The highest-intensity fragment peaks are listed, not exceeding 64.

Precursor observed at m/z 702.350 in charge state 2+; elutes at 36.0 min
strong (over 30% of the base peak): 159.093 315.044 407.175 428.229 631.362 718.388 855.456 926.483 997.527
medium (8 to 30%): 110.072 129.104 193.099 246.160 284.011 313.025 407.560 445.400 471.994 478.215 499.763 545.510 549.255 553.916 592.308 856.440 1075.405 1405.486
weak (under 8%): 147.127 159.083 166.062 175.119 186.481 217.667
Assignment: GYWAAHSGQLSAR (0.99)
Mods: none
Monoisotopic mass: 1402.6742 Da
Explained intensity: 70%
Cleavages seen: 8 of 12
Protein match: Probable E3 ubiquitin-protein ligase HERC3 (HERC3, Q15034)
Position in protein: 343-355
Protein's organism: Homo sapiens
Peak assignments: 110.072 imm H | 159.093 imm W | 175.119 y1+ | 193.099 a2+ | 246.160 y2+ | 407.175 b3+ | 428.229 y8++ | 478.215 b4+ | 549.255 b5+ | 592.308 y11++ | 631.362 y6+ | 718.388 y7+ | 855.456 y8+ | 926.483 y9+ | 997.527 y10+

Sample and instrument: Species: Homo sapiens. Digested with trypsin. Precursors were fragmented using HCD.